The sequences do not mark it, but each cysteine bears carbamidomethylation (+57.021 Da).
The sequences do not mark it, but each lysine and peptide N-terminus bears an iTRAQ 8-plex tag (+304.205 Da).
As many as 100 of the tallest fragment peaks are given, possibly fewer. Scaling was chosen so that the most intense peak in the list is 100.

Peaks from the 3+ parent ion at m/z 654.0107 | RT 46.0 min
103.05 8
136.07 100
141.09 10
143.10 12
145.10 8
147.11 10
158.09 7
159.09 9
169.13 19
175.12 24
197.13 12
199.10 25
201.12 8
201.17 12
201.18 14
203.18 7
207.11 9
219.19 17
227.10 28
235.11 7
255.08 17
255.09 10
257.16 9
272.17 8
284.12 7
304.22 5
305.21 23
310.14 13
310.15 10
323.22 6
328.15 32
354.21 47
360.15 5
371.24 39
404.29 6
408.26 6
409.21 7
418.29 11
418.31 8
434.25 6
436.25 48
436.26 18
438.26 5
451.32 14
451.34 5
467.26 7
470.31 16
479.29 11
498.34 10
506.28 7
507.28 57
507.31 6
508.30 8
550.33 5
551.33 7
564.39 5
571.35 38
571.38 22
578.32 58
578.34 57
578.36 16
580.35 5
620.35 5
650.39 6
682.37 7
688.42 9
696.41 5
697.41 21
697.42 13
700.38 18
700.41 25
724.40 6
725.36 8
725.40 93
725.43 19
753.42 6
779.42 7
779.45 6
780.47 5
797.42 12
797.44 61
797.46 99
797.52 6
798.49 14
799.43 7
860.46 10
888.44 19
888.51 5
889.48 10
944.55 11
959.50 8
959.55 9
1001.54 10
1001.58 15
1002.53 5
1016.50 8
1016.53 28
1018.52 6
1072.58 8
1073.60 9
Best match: MAAFYAGFPETVPVR - 0.99
PTMs: only the fixed ones; Formula: C85[13C]7H138N21[15N]O23S; Calculated mass: 1959.0231 Da; Precursor mass error: -6.5 ppm; Cleavages seen: 12 of 14; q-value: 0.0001; Measured neutral mass: 1959.010 Da; Residues the ladder does not order: A3-F4, P13-V14
Labelled peaks: [(158.09, "y1-NH3"), (175.12, "y1"), (310.14, "internal PET-H2O"), (328.15, "internal PET"), (354.21, "y3-NH3"), (371.24, "y3"), (408.26, "a1"), (436.25, "b1"), (470.31, "y4"), (479.29, "a2"), (507.28, "b2"), (550.33, "a3"), (571.35, "y5"), (697.41, "a4"), (700.41, "y6"), (725.40, "b4"), (779.45, "y7-H2O"), (797.46, "y7"), (860.46, "a5"), (888.44, "b5"), (959.50, "b6"), (1001.54, "y9"), (1016.53, "b7"), (1072.58, "y10")]

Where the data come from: This sample is of Arachis hypogaea origin. Sample conditions: run type: fraction series; material: shell; extract: high-pH reversed-phase peptide fraction; itraq channels: mixed treatment conditions. Proteins were cut into peptides with trypsin. MS instrument: TripleTOF 5600.